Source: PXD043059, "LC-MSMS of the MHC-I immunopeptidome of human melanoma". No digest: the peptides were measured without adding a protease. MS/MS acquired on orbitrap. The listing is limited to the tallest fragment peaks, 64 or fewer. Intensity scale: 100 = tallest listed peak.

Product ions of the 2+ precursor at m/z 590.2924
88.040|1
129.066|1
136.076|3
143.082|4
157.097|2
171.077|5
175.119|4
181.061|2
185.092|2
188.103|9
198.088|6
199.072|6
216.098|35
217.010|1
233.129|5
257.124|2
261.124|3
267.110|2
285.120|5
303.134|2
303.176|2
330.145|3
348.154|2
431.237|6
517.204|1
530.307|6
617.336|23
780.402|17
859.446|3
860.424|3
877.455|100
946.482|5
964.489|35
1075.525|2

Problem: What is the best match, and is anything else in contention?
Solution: NTSPYSVQQR (0.99)

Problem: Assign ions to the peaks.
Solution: 136.08 Imm-Y, 157.10 internal-SP-CO, 175.12 y1, 185.09 internal-SP, 188.10 a2, 198.09 b2-H2O, 199.07 b2-NH3, 216.10 b2, 233.13 internal-PY-CO, 257.12 internal-QQ, 261.12 internal-PY, 285.12 b3-H2O, 303.13 b3, 303.18 y2, 330.15 internal-SPY-H2O, 348.15 internal-SPY, 431.24 y3, 530.31 y4, 617.34 y5, 780.40 y6, 859.45 y7-H2O, 860.42 y7-NH3, 877.46 y7, 946.48 y8-H2O, 964.49 y8